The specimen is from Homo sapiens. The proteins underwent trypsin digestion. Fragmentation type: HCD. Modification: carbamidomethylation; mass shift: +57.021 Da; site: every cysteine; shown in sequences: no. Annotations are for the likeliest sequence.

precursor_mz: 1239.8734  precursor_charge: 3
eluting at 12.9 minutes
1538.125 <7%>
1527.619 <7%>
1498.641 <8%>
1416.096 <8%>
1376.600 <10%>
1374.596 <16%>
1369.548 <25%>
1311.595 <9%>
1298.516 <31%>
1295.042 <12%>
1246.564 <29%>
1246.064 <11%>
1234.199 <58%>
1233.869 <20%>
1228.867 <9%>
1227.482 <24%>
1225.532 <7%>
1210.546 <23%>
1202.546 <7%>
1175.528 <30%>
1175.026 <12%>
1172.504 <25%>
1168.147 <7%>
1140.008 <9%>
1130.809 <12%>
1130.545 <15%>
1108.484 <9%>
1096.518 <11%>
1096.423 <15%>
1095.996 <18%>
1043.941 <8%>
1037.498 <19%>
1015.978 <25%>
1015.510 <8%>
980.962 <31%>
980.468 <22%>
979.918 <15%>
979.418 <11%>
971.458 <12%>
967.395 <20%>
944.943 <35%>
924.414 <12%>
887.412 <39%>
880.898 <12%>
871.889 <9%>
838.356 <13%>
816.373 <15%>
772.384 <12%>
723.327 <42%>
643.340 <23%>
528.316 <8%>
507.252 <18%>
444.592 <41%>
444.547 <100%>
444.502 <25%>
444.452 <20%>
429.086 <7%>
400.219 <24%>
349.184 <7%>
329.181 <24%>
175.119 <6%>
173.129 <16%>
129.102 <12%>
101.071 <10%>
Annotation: y1 +R = 175.119 | y3 +SS = 349.184 | y5 +AS = 507.252 | y7 +SE = 723.327 | y8 +D = 838.356 | y9 +E = 967.395 | y11 +ME = 1227.482 | y12 +A = 1298.516 | y13 +A = 1369.548 | y15 +SA = 1527.619 | y19(2+) = 979.418 | y20(2+) +E = 1043.941 | y22(2+) +EK = 1172.504 | y26(2+) = 1416.096 | y28(2+) +ED = 1538.125 | b3 +SLQ = 329.181 | b4 +A = 400.219 | b5 +K = 528.316 | b6 +D = 643.340 | b7 +E = 772.384 | b8 +D = 887.412 | b9 +K = 1015.510 | b10 +D = 1130.545 | b12 +ED = 1374.596 | b14(2+) +EK = 816.373 | b15(2+) +E = 880.898 | b16(2+) +K = 944.943 | b17(2+) +A = 980.468 | b18(2+) +A = 1015.978 | b19(2+) +C = 1095.996 | b21(2+) +SA = 1175.026 | b22(2+) +A = 1210.546 | b23(2+) +A = 1246.064 | b24(2+) +M = 1311.595 | b15-18(2+) = 871.889 | b17-18(2+) = 971.458 | a2 = 173.129 | p-18(3+) = 1233.869 | p-17(3+) = 1234.199 | Q immonium = 101.071 | y19(2+) iso1 = 979.918 | b17(2+) iso1 = 980.962 | b21(2+) iso1 = 1175.528 | b23(2+) iso1 = 1246.564
Putative peptide: SLQAKDEDKDEDEKEKAACSAAAMEEDSEASSSR
Estimated confidence: almost certain, 99%
PTMs: only the fixed ones
Formula: C145H237N43O67S2
Calculated mass: 3716.5901 Da
Matched intensity: 70%
Bond coverage: 25 of 33
Protein: Ubiquitin-protein ligase E3A (UBE3A, Q05086)
Organism: Homo sapiens
Neutral mass: 3716.598 Da